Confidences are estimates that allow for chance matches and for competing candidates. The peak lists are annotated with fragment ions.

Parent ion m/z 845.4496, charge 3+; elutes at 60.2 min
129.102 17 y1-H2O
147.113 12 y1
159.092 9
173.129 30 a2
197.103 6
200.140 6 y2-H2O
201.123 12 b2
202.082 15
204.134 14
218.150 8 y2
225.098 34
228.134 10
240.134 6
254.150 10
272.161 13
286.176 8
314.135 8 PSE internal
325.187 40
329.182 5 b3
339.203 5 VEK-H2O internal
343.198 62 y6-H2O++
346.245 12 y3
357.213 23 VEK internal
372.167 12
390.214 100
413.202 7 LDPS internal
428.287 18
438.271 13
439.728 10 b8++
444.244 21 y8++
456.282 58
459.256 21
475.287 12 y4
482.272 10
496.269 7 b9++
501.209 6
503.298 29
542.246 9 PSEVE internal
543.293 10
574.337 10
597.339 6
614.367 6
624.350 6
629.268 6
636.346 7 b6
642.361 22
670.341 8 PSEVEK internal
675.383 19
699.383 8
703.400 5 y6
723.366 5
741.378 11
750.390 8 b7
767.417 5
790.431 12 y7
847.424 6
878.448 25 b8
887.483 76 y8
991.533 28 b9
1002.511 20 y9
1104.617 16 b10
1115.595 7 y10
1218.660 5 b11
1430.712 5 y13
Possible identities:
1) SLQGLHNQLLNSNLDPSEVEKAK [99%]
Mods: none | Elemental formula: C108H180N32O38 | Theoretical neutral mass: 2533.3136 Da | Mass error: +5.3 ppm | Protein: Valine--tRNA ligase (VARS1, P26640) | Species: Homo sapiens | Precursor neutral mass: 2533.327 Da

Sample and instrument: The sample comes from Homo sapiens. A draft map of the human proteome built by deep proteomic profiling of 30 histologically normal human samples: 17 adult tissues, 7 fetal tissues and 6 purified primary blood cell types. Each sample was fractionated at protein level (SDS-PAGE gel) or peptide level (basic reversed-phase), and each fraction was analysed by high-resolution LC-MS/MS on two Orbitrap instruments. The sample: clinical group: histologically normal; time: fetal; material: liver; extract: basic reversed-phase peptide fractionation; method: basic reversed-phase fractionation, LTQ Orbitrap Elite; fraction: 31. The method of fragmentation was HCD.